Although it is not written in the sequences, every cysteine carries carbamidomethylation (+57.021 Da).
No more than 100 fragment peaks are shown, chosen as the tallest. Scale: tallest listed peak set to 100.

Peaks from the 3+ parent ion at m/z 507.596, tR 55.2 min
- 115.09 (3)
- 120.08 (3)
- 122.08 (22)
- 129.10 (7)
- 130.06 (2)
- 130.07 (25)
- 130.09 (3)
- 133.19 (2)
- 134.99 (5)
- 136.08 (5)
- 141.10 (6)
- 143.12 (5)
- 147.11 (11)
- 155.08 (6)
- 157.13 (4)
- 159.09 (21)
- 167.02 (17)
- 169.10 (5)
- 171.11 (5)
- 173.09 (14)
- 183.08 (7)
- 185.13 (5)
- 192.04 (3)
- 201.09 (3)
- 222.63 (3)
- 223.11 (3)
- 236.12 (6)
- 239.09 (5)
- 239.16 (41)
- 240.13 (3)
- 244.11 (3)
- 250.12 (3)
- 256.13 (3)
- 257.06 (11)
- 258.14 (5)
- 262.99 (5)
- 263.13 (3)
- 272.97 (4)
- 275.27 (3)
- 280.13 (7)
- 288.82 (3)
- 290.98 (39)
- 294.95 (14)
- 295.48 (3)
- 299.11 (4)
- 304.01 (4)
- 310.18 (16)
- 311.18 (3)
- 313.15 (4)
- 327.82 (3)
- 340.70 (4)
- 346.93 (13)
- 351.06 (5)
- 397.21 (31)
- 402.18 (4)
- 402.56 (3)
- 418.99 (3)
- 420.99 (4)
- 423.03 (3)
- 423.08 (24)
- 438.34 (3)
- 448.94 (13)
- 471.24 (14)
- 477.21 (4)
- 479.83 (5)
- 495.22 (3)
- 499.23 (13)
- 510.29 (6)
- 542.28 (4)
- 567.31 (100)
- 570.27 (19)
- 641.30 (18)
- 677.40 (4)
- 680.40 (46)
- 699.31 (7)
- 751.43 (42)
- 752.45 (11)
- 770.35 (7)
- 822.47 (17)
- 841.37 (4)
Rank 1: EAPASGWAALGLSYK - almost certain
Modified residues: none
Matched intensity: 53%
Protein: Gamma-tubulin complex component 4 (TUBGCP4, Q9UGJ1)
Position in protein: 444-458
Protein's organism: Homo sapiens
Residues whose order the peaks leave open: E1-A2, P3-W7
Annotation: 129.10 [y1-H2O+], 130.09 [y1-NH3+], 136.08 [Imm-Y], 141.10 [int. AP-CO], 143.12 [int. LG-CO], 147.11 [y1+], 157.13 [int. AL-CO], 159.09 [Imm-W], 169.10 [int. AP], 171.11 [int. LG], 173.09 [a2+], 183.08 [b2-H2O+], 185.13 [int. AL], 201.09 [b2+], 240.13 [int. APA], 244.11 [int. GW], 256.13 [int. PAS], 258.14 [int. GLS], 280.13 [b3-H2O+], 310.18 [y2+], 313.15 [int. PASG], 340.70 [y6++], 397.21 [y3+], 402.18 [int. ASGW], 495.22 [b6-H2O+], 499.23 [int. PASGW], 510.29 [y4+], 567.31 [y5+], 570.27 [int. PASGWA], 680.40 [y6+], 699.31 [b7+], 751.43 [y7+], 770.35 [b8+], 822.47 [y8+]

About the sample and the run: Taxonomy: Homo sapiens. The peptides result from digestion with trypsin. Fragmentation used: HCD.